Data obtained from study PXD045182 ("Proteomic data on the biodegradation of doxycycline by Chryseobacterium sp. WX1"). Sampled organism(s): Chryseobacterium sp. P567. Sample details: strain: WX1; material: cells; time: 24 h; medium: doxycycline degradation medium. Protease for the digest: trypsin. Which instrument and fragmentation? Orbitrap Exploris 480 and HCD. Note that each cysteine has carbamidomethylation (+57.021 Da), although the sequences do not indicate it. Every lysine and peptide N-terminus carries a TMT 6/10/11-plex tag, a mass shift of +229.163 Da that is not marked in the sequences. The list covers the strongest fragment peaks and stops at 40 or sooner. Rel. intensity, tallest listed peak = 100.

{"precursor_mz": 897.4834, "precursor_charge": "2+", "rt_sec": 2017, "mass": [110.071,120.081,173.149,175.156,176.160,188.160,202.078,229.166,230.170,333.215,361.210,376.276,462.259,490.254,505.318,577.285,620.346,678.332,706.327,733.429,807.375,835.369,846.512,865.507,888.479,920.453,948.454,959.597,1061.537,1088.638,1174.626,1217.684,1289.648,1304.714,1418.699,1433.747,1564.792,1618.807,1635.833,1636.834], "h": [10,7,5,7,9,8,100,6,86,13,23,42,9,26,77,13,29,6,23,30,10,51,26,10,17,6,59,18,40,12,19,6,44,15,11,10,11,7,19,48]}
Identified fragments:
376.28 → y1
505.32 → y2
620.35 → y3
733.43 → y4
846.51 → y5
959.60 → y6
1088.64 → y7
1217.68 → y8
1304.71 → y9
1433.75 → y10
361.21 → b1
490.25 → b2
577.29 → b3
706.33 → b4
835.37 → b5
948.45 → b6
1061.54 → b7
1174.63 → b8
1289.65 → b9
1418.70 → b10
333.22 → a1
462.26 → a2
678.33 → a4
807.38 → a5
920.45 → a6
888.48 → p-H2O^2
230.17 → tag ion
Possible identities:
1. MESEEIIIDEK [almost certain, 99%]
Modified residues: only the fixed ones; Elemental formula: C72[13C]8H134N14[15N]2O27S; Calculated mass: 1792.9534 Da; Intensity explained: 74%; Bond coverage: 10 of 10; Source protein: S-adenosylmethionine:tRNA ribosyltransferase-isomerase (queA, A0A1Z3W2J3); Measured neutral mass: 1792.952 Da